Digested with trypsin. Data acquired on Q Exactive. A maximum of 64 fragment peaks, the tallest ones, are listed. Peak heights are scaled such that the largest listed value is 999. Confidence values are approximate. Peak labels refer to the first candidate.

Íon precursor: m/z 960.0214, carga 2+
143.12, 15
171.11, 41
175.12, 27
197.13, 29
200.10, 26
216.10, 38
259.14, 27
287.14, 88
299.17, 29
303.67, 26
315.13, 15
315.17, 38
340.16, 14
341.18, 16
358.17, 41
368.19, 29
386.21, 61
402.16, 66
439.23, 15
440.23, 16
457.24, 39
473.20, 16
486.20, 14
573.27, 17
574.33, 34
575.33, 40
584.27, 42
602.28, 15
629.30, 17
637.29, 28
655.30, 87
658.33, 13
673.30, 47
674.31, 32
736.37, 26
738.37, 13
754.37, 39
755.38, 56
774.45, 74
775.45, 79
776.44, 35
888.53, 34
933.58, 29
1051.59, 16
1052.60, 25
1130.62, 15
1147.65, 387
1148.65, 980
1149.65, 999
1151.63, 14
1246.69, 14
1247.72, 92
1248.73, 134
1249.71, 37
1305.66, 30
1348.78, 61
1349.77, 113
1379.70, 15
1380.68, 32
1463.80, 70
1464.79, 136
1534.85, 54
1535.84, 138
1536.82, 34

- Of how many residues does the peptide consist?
  Its length is 19 residues.

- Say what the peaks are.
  {"143.12": "a2", "171.11": "b2", "175.12": "y1", "315.17": "b4", "368.19": "b5-H2O", "386.21": "b5", "439.23": "b6-H2O", "457.24": "b6", "574.33": "y5", "655.30": "b8-H2O", "673.30": "b8", "754.37": "b9-H2O", "774.45": "y7", "1130.62": "y10-NH3", "1147.65": "y10", "1246.69": "y11"}

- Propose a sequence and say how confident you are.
  VASGAADTVPYITVTNLAR
Confidence: 0.99
Not ruled out: nothing close

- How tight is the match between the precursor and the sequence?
  Taking 960.0153 as the calculated m/z, the error equals +6.4 ppm.

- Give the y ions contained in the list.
  y1, y5, y7, y10 and y11.